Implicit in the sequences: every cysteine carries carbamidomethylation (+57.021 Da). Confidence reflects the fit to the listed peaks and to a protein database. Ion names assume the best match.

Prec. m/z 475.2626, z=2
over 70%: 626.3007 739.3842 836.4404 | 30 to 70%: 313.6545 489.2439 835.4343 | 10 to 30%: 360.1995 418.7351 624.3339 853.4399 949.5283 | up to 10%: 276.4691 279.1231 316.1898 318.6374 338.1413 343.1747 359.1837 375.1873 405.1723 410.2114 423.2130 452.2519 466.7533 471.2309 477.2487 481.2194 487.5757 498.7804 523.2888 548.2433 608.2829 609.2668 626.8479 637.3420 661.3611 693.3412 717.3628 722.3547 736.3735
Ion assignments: 360.1995 y3 | 489.2439 y4 | 626.3007 y5 | 313.6545 y5++ | 739.3842 y6 | 836.4404 y7 | 661.3611 b6 | 343.1747 y3-NH3 | 471.2309 y4-H2O | 608.2829 y5-H2O | 609.2668 y5-NH3 | 722.3547 y6-NH3 | 410.2114 y7-NH3++ | 466.7533 precursor-NH3++ | 949.5283 precursor | 477.2487 internal PIHE
Suggested sequence: IPIHEANR (firm)
Precursor mass error: -3.6 ppm
Share of listed intensity explained: 73%
Backbone bonds with an ion: 6 of 7
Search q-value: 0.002
Measured neutral mass: 948.511 Da
Specificity: one end was not made by the enzyme
Residues whose order the peaks leave open: N7-R8

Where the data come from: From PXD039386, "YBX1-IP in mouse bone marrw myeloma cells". The sample under study is from Mus musculus. Experimental condition: material: bone marrow myeloma cells; treatment: immunoprecipitation with anti-YBX1 antibody; extract: YBX1 immunoprecipitate, in-gel trypsin digest. Protease used: trypsin. Instrument = Q Exactive HF; fragmentation = CID.